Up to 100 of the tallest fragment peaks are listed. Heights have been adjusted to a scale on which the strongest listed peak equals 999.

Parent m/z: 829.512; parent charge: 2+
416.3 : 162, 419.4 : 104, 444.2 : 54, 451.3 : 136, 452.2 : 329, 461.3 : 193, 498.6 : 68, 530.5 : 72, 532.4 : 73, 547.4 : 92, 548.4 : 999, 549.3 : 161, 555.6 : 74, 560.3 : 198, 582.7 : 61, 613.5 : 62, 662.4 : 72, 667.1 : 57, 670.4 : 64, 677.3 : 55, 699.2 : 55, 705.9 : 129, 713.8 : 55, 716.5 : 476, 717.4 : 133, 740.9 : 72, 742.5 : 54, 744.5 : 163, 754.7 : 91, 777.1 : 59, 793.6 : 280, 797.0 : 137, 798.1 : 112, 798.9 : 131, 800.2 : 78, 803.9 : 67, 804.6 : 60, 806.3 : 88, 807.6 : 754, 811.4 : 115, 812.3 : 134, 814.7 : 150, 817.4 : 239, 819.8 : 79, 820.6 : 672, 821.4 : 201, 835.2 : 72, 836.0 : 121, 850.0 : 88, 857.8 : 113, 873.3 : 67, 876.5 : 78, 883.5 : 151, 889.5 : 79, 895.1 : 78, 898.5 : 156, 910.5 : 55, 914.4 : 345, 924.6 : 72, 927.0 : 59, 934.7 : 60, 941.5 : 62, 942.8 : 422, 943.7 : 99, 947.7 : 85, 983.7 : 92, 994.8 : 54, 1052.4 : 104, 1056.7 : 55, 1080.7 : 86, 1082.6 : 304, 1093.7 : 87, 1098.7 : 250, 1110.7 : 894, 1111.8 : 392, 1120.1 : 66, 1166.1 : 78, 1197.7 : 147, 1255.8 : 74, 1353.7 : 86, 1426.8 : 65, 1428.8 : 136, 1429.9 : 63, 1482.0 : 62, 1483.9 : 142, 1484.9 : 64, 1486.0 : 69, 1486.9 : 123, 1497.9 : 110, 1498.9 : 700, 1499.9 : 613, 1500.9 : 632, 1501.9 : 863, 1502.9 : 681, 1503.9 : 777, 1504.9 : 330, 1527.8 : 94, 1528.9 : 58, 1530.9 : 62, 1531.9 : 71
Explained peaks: y2 at 548.4 | b8 at 1110.7 | p-18^2+ at 820.6 | y4 at 716.5 | b6 at 942.8 | b8 isotope at 1111.8 | y6 at 914.4 | y8 at 1098.7 | y5 at 817.4 | b2 at 560.3 | b1 at 461.3 | b4 at 744.5 | y2 isotope at 549.3 | y9 at 1197.7 | y1 at 451.3 | y4 isotope at 717.4 | b6 isotope at 943.7 | b8-17 at 1093.7 | y8-18 at 1080.7 | a2 at 532.4 | b6-18 at 924.6
Peptide call: (tmtpro)-RVPSPTPAPK(tmtpro) (firm, 99%)
Molecular formula: C63[13C]14H130N16[15N]4O19
Share of listed intensity explained: 34%
Backbone bonds with an ion: 7 of 9
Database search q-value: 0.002
From protein: Serine/arginine repetitive matrix protein 2 (SRRM2, Q9UQ35)
Position in protein: 2578-2587
Protein's organism: Homo sapiens
Neutral mass: 1657.009 Da
Order not shown by the fragments: P3-S4, P7-A8

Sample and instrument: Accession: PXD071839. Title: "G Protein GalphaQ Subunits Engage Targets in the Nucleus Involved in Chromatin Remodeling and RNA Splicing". In terms of species, the sample is from Homo sapiens. Recorded for this sample: strain: HEK293A; material: cells; extract: streptavidin pulldown of biotinylated proteins; multiplexed conditions: Galphaq(Q209L)-TurboID, Galphaq(wild type)-TurboID, TurboID-CaaX control. Protein digestion was performed with trypsin. Instrument: Orbitrap Fusion (fragmentation by CID). Low-resolution MS/MS; allow 0.5 m/z on fragment masses.